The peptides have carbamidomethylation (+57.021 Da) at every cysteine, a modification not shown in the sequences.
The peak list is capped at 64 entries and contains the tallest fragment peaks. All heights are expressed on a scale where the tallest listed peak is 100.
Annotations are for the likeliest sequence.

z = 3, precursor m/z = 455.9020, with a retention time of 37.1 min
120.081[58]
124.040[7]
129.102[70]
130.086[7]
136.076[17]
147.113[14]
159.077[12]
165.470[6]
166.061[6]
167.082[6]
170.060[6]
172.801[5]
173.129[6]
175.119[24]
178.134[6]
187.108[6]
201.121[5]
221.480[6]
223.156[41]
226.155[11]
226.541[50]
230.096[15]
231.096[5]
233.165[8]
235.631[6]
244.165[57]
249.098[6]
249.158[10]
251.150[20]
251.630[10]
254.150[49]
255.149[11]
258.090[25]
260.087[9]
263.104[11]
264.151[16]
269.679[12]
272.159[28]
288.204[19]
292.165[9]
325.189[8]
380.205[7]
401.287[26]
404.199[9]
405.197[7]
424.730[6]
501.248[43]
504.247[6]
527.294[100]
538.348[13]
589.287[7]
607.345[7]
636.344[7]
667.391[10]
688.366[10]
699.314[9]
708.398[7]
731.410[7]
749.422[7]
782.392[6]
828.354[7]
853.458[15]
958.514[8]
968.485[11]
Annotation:
y1 +R 175.119
y2 +I 288.204
y3 +I 401.287
y4 +H 538.348
y4(2+) 269.679
y5 +E 667.391
y7 +AD 853.458
y8 +D 968.485
b2 +HI 251.150
b6 699.314
b7 +E 828.354
y5-H2O(2+) 325.189
b3-H2O 380.205
a2 223.156
Imm-F 120.081
Candidate sequences:
1. HIFDADEHIIR - 0.99
PTMs: none
Molecular formula: C61H92N18O18
Error: +0.3 ppm
Protein: ER membrane protein complex subunit 1 (FOMPIDRAFT_1163474, S8E5L5)
Residues: 80-90
Residues the ladder does not order: H1-I2, A5-D6

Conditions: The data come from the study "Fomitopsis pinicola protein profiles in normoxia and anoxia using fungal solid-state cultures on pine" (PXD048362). The sample under study is from Fomitopsis pinicola. Proteins run briefly into SDS-PAGE, excised as a single band, trypsin digested; peptides analysed by LC-MS/MS on an Orbitrap (Q-Exactive HF / Exploris 480). Protease used: trypsin. Note that the instrument was Orbitrap Exploris 480.